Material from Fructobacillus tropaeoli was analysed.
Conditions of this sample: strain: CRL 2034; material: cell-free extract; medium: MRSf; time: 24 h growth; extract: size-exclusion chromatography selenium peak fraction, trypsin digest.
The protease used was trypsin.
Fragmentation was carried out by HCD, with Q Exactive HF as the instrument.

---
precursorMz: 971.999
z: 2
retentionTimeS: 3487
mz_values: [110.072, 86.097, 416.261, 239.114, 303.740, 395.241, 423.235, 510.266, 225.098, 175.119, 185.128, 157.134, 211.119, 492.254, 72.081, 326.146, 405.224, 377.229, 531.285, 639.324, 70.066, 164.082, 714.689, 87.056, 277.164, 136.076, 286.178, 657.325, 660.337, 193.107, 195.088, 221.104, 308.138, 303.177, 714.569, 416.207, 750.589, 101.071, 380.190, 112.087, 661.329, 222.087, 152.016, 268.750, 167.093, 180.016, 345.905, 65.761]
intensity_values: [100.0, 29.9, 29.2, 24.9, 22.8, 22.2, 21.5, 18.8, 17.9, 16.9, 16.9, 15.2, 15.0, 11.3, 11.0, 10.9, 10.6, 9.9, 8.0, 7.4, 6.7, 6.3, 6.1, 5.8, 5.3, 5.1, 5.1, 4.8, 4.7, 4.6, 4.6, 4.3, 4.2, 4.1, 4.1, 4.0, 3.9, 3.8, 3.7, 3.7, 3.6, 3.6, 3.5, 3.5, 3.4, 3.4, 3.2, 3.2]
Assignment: ALTHSFLDDVAIEDLQR
Match confidence: 0.99
Theoretical neutral mass: 1941.9796 Da | Intensity explained: 77% | Backbone bonds with an ion: 10 of 16 | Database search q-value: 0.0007 | Taxon: Fructobacillus tropaeoli | Precursor neutral mass: 1941.983 Da | Cleavage: one end was not made by the enzyme
Assigned peaks:
imm. V	72.08
imm. L/I	86.10
imm. Q	101.07
imm. H	110.07
imm. R-17	112.09
a2	157.13
y1	175.12
b2	185.13
int(TH-28)	211.12
int(TH-18)	221.10
int(HS)	225.10
int(TH)	239.11
b3	286.18
y2	303.18
int(THS)	326.15
a4	395.24
b4-18	405.22
y3	416.26
b4	423.24
b5-18	492.25
b5	510.27
y4	531.29
b6-18	639.32
b6	657.33
y5	660.34